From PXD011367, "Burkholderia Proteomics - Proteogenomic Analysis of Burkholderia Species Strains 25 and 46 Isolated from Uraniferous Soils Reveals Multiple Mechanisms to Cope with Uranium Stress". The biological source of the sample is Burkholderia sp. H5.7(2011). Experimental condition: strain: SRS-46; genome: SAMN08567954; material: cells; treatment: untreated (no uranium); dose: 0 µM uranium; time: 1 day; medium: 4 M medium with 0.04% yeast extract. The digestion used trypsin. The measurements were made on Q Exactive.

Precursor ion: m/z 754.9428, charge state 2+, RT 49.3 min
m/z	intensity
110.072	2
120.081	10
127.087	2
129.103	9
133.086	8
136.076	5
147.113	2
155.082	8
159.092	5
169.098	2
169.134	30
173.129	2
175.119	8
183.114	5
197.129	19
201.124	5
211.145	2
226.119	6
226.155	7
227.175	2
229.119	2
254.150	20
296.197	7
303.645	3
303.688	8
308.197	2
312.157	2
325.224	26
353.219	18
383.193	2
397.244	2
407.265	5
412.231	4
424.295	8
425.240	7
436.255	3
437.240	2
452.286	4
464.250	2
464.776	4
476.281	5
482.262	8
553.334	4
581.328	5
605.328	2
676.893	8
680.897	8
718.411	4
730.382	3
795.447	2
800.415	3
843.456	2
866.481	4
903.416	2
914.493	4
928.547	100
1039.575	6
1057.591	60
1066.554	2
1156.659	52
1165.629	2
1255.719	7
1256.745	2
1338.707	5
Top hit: VGPVVEPLLETLSR - 99%
Chemical formula: C68H117N17O21 | Error: +6.7 ppm | Bond coverage: 9 of 13 | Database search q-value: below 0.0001
Peak annotations: y1 = 175.119 | y4 = 476.281 | y5 = 605.328 | y6 = 718.411 | y8 = 928.547 | y8²⁺ = 464.776 | y9 = 1057.591 | y10 = 1156.659 | y11 = 1255.719 | y12²⁺ = 676.893 | b3 = 254.150 | b4 = 353.219 | b5 = 452.286 | b6 = 581.328 | y9-H2O = 1039.575 | a2 = 129.103 | a3 = 226.155 | a4 = 325.224 | a5 = 424.295 | a6 = 553.334 | internal GP-CO = 127.087 | internal GP = 155.082 | internal PV-CO = 169.134 | internal LS-CO = 173.129 | internal LS-H2O = 183.114 | internal PV = 197.129 | internal LS = 201.124 | internal PL = 211.145 | internal LL = 227.175 | internal VE = 229.119 | internal PVV = 296.197 | internal PVVE = 425.240